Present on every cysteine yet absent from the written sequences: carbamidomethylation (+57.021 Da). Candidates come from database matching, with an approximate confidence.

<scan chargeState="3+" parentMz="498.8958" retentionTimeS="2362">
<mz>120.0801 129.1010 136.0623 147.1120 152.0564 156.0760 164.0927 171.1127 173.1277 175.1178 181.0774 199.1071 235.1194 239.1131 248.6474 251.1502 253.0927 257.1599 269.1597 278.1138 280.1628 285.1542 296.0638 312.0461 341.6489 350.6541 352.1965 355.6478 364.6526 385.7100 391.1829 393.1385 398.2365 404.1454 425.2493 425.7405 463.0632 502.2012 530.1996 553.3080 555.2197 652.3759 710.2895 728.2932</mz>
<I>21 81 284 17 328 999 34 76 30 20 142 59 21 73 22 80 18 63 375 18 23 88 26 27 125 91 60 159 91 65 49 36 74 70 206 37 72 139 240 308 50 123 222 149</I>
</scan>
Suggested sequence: QS(+79.97)PDHPTVGAGVLH (confidence 99%)
Formula: C61H96N19O23P; Calculated monoisotopic mass: 1493.6664 Da; Precursor error: -0.6 ppm; Share of listed intensity explained: 47%; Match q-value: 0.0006; Neutral mass: 1493.666 Da; Peptide ends: one end was not made by the enzyme
Peak annotations: {"156.0760": "y1", "171.1127": "int. PT-CO", "199.1071": "int. PT", "235.1194": "int. HP", "248.6474": "y5²⁺", "251.1502": "y2-H2O", "253.0927": "int. DH", "269.1597": "y2", "285.1542": "int. VGAG", "296.0638": "b2", "425.2493": "y4", "425.7405": "y9²⁺", "553.3080": "y6", "555.2197": "b11-H2O²⁺", "652.3759": "y7"}

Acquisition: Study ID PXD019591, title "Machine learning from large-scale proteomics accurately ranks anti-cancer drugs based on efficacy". The sample was taken from Homo sapiens. Sample conditions: material: cancer cell line. Enzyme used for proteolysis: trypsin. Spectra were acquired on Q Exactive Plus.